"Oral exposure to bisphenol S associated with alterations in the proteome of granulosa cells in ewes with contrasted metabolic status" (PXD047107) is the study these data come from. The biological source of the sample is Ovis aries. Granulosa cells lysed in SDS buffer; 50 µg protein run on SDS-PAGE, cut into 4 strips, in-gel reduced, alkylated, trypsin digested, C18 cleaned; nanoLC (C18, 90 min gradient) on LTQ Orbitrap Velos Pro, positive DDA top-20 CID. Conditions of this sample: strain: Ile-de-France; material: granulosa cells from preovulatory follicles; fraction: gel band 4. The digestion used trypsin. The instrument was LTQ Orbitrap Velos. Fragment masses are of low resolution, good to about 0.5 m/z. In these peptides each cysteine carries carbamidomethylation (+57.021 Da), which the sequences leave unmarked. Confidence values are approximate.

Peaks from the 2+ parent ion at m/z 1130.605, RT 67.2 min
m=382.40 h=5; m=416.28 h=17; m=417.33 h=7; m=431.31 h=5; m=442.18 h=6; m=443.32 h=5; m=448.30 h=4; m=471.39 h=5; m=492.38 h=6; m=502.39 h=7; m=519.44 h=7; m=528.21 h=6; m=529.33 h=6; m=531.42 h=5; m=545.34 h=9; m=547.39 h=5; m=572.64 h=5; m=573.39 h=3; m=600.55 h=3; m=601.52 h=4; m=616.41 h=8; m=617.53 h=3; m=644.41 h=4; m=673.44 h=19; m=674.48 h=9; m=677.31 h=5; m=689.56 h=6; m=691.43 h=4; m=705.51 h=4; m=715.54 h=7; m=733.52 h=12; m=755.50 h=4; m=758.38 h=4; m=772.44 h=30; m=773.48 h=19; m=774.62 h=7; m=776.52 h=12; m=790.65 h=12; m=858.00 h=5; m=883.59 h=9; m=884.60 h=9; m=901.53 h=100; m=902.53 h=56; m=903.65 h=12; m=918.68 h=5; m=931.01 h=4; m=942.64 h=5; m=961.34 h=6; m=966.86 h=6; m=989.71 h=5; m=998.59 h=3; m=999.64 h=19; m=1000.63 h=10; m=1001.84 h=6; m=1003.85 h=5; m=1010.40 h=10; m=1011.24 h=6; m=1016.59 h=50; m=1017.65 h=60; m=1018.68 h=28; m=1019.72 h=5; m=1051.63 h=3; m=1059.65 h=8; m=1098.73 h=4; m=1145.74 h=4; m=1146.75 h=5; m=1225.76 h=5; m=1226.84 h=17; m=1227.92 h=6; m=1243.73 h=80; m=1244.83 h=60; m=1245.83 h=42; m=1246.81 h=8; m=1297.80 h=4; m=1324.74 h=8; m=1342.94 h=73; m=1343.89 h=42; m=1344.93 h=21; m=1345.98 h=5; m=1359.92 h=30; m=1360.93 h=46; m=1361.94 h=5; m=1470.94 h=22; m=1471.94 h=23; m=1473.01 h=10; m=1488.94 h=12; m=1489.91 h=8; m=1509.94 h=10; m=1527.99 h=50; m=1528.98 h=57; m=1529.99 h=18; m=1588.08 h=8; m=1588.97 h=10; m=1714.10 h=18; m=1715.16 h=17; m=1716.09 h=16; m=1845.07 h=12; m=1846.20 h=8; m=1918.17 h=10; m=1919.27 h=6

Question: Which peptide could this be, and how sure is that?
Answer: AAVTGFWGKVKVDEVGAEALGR
ID confidence: 99%

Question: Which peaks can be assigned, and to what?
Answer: 901.53 is y9, 1243.73 is y12, 1342.94 is y13, 1017.65 is b10, 1528.98 is y15 13C, 902.53 is y9 13C, 1016.59 is y10, 1527.99 is y15, 1343.89 is y13 13C, 772.44 is b8-H2O or y8, 1359.92 is b13, 1018.68 is b10 13C, 1471.94 is b14-NH3, 1470.94 is y14, 999.64 is b10-H2O, 673.44 is y7, 1714.10 is y16, 1226.84 is b12-H2O, 1715.16 is y16 13C, 416.28 is y4, 1488.94 is b14, 733.52 is b7, 790.65 is b8, 1845.07 is b18, 1509.94 is y15-H2O, 1010.40 is y19(2+), 1918.17 is y18, 1473.01 is b14-NH3 13C, 1588.97 is b15 13C, 545.34 is y5, 883.59 is y9-H2O, 674.48 is y7 13C, 1324.74 is y13-H2O, 1846.20 is b18 13C, 1588.08 is b15, 1489.91 is b14 13C, 1059.65 is y20(2+), 616.41 is y6, 715.54 is b7-H2O, 519.44 is a6, 529.33 is b6-H2O, 1919.27 is y18 13C, 1225.76 is y12-H2O, 918.68 is b9, 989.71 is a10, 382.40 is b5-H2O, 547.39 is b6, 1145.74 is b11, 1098.73 is y11-NH3, 931.01 is y17(2+), 705.51 is a7, 617.53 is y6 13C, 998.59 is y10-H2O